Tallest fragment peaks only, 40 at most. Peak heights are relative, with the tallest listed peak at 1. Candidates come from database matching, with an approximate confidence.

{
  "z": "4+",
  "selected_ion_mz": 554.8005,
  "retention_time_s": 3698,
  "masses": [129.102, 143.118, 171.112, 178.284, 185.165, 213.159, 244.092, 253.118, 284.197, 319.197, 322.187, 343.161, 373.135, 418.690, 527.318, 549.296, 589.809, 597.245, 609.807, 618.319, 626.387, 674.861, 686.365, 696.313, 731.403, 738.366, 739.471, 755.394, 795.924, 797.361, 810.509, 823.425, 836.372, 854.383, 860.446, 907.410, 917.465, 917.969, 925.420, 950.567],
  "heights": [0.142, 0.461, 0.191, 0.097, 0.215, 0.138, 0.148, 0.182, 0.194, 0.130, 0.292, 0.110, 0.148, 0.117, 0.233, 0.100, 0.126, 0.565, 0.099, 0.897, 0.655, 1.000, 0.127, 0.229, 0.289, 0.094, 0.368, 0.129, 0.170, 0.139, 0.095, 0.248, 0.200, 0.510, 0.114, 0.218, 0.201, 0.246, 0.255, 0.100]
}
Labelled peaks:
y1-H2O	129.102
a2	143.118
b2	171.112
int(LV-CO)	185.165
int(LV)	213.159
int(NE)	244.092
b3	284.197
y3	319.197
int(VNE)	343.161
int(NEE)	373.135
y10²⁺	589.809
y11-NH3²⁺	609.807
y11²⁺	618.319
y12²⁺	674.861
y6	686.365
y13²⁺	731.403
b7-NH3	738.366
b7	755.394
y14²⁺	795.924
y7	823.425
y15²⁺	860.446
y16²⁺	917.465
y16²⁺ iso1	917.969
Putative IDs:
1. GLLVNEEILGNQIHMHVTAK | 0.99
Modifications: none
Calculated mass: 2215.1783 Da
Matched intensity: 56%
Source protein: Translation initiation factor eIF2B subunit epsilon (EIF2B5, Q13144)
Taxon: Homo sapiens
Measured neutral mass: 2215.173 Da

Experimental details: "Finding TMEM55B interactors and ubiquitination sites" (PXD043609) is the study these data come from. The sample was prepared from Homo sapiens. Sample conditions: strain: U2OS; material: cells; genotype: overexpression of TMEM55B-GFP; extract: GFP immunoprecipitation, gel bands. Enzyme used for proteolysis: trypsin. The spectra come from Orbitrap Fusion Lumos, and fragmentation was by HCD.